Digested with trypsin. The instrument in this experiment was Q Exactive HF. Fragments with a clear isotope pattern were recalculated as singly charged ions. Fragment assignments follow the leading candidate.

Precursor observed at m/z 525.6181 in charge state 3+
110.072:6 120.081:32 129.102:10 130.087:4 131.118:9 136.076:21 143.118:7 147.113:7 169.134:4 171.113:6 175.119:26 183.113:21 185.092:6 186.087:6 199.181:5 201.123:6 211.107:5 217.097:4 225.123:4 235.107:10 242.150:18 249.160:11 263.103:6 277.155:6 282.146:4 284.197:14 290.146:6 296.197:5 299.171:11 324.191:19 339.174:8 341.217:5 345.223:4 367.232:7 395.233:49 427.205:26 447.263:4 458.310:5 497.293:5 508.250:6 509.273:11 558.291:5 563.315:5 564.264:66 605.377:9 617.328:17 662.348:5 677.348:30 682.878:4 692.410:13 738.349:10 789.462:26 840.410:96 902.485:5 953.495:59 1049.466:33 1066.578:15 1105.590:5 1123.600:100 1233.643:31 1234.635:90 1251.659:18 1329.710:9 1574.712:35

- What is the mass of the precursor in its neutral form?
  1573.832 Da, where the mass equals 3 times (m/z − 1.00728).

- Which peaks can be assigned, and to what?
  y1 +R = 175.119, y2 +D = 290.146, y3 +H = 427.205, y4 +H = 564.264, y5 +L = 677.348, y5++ = 339.174, y6 +Y = 840.410, y7 +I = 953.495, y8 +L = 1066.578, y9 +G = 1123.600, y10 +Q = 1251.659, y11++ +L = 682.878, b2 +(-17.03)-QV = 211.107, b3 +L = 324.191, b5 +QG = 509.273, y9-H2O = 1105.590, y10-H2O = 1233.643, y10-NH3 = 1234.635, y10-H2O++ = 617.328, a2 = 183.113, a3 = 296.197, int. GL-CO = 143.118, int. GL = 171.113, int. QG = 186.087, int. LQ = 242.150, int. IY-CO = 249.160, int. IY = 277.155, int. GLI = 284.197, int. LQG = 299.171, int. VLQ = 341.217, int. GLIY = 447.263, immonium H = 110.072, immonium Y = 136.076

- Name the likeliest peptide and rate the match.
  (-17.03)-QVLQGLIYLHHDR
P(correct): 99%

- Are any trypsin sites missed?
  Missed sites: 0.

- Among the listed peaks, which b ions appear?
  b2, b3 and b5.

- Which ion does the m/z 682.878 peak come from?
  The ion y11++ accounts for m/z 682.878: the last 11 residues (LQGLIYLHHDR), charge 2+.

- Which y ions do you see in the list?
  y1, y2, y3, y4, y5, y6, y7, y8, y9, y10 and y11.